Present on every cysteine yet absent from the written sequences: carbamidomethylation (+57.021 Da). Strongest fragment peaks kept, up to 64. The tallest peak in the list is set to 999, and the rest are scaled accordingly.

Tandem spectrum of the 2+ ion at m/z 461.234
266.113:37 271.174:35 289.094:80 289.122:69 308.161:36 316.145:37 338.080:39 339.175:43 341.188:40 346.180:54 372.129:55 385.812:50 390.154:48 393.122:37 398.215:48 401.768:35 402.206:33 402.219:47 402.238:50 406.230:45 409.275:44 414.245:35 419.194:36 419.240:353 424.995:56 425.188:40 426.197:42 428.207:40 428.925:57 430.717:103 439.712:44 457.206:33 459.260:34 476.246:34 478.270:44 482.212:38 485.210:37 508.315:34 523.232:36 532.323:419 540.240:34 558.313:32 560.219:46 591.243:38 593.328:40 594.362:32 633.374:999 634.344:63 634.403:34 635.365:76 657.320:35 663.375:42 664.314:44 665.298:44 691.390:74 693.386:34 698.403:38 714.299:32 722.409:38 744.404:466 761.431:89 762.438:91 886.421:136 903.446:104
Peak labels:
* 419.24 = y3+ +MLR
* 532.32 = y4+ +L
* 633.37 = y5+ +T
* 761.43 = y6+ +Q
* 289.09 = b2+ +CQ
* 271.17 = y2-NH3+
* 402.22 = y3-NH3+
* 744.40 = y6-NH3+
* 372.13 = b3-H2O+
* 485.21 = b4-H2O+
* 459.26 = int(TLML)
Possible identities:
- CQTLMLR (strong)
Elemental formula: C37H68N12O11S2
Theoretical neutral mass: 920.4572 Da
Explained intensity: 51%
Bond coverage: 4 of 6
From protein: Phosphoribosylamine--glycine ligase (purD, Q9ABD2)
Location: 295-301
Organism: Caulobacter vibrioides
Precursor neutral mass: 920.453 Da
Termini: one end was not made by the enzyme

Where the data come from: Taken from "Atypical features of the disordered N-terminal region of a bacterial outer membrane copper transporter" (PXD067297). The sample originates from Caulobacter vibrioides NA1000. The sample: strain: NA1000; medium: PYE. Enzyme used for proteolysis: trypsin. Mass spectrometer: timsTOF Pro.